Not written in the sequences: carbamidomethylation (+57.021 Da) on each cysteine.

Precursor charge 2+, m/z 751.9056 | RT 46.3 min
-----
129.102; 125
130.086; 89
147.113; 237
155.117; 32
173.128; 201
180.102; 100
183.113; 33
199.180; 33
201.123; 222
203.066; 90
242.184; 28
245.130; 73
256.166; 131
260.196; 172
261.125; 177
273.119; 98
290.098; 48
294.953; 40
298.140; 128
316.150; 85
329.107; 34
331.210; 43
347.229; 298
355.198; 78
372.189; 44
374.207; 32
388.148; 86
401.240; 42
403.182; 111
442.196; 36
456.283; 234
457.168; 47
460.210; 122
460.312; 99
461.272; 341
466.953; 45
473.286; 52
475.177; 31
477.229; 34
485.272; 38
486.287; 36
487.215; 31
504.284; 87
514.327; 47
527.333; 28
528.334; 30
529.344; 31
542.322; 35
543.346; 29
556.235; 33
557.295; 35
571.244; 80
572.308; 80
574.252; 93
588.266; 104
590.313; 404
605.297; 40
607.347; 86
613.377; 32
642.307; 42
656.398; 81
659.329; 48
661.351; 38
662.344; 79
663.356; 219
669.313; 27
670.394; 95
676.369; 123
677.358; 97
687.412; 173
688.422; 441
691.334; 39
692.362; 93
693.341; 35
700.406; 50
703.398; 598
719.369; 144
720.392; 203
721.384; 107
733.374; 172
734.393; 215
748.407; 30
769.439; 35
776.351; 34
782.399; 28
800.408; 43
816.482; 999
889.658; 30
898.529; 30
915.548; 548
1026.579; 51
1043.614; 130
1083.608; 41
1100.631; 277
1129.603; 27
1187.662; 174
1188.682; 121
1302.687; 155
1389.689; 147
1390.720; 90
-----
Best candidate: LSDSGQVLLESNIK [0.99]
Chemical formula: C64H111N17O24; Precursor error: -1.4 ppm; Explained intensity: 51%; Cleavages seen: 11 of 13; Protein: T-cell surface glycoprotein CD4 (CD4, P01730); Location: 372-385; Taxon: Homo sapiens; Precursor neutral mass: 1501.797 Da; Order taken from the database: L1-S2, S11-N12
Annotation: [(129.10, "y1-H2O+"), (130.09, "y1-NH3+"), (147.11, "y1+"), (173.13, "a2+"), (183.11, "b2-H2O+"), (201.12, "b2+"), (203.07, "int(SD)"), (242.18, "y2-H2O+"), (260.20, "y2+"), (273.12, "int(SGQ)"), (290.10, "int(SDS)"), (298.14, "b3-H2O+"), (316.15, "b3+"), (372.19, "int(SGQV)"), (388.15, "int(DSGQ)"), (403.18, "b4+"), (442.20, "b5-H2O+"), (461.27, "y4+"), (572.31, "y5-H2O+"), (588.27, "b6+"), (590.31, "y5+"), (669.31, "b7-H2O+"), (703.40, "y6+"), (782.40, "b8-H2O+"), (800.41, "b8+"), (816.48, "y7+"), (898.53, "y8-NH3+"), (915.55, "y8+"), (1026.58, "y9-NH3+"), (1043.61, "y9+"), (1083.61, "y10-NH3+"), (1100.63, "y10+"), (1187.66, "y11+"), (1302.69, "y12+")]

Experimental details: The origin of the sample is Homo sapiens. MS2 fragmentation method: HCD.